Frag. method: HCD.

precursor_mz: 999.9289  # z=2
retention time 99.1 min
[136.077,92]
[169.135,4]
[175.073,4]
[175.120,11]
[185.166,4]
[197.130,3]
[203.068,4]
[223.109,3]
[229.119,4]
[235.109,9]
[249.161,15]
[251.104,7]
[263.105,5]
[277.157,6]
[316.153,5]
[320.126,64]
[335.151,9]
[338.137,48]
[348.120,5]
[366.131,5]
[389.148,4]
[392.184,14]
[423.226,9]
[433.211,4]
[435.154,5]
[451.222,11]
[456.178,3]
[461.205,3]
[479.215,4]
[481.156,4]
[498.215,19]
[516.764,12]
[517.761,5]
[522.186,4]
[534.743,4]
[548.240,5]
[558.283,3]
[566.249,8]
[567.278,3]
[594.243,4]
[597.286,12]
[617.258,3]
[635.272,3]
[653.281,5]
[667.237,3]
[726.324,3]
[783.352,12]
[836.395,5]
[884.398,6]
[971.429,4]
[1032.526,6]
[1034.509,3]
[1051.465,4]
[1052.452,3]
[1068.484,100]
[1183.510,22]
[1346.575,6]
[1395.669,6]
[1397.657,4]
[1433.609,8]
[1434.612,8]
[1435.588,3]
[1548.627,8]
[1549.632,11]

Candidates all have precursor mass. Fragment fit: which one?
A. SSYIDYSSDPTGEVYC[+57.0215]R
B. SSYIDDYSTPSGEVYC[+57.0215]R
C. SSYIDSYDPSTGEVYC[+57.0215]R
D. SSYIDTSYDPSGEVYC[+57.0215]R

Choose C, SSYIDSYDPSTGEVYC[+57.0215]R.

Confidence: 0.99
Peak annotations: 175.120 y(1), 335.151 y(2), 498.215 y(3), 597.286 y(4), 726.324 y(5), 783.352 y(6), 884.398 y(7), 971.429 y(8), 1068.484 y(9), 534.743 y(9)(2+), 1183.510 y(10), 1346.575 y(11), 1433.609 y(12), 1548.627 y(13), 175.073 b(2), 338.137 b(3), 451.222 b(4), 566.249 b(5), 653.281 b(6), 1051.465 y(9)-NH3, 320.126 b(3)-H2O, 433.211 b(4)-H2O, 548.240 b(5)-H2O, 635.272 b(6)-H2O, 423.226 a(4), 203.068 internal DS, 223.109 internal SY-CO, 229.119 internal ID, 249.161 internal YI-CO, 251.104 internal SY, 277.157 internal YI, 316.153 internal IDS, 348.120 internal DSY-H2O, 366.131 internal DSY, 392.184 internal YID, 479.215 internal SYID, 481.156 internal DSYD, 136.077 imm. Y, 1434.612 y(12) isotope, 1549.632 y(13) isotope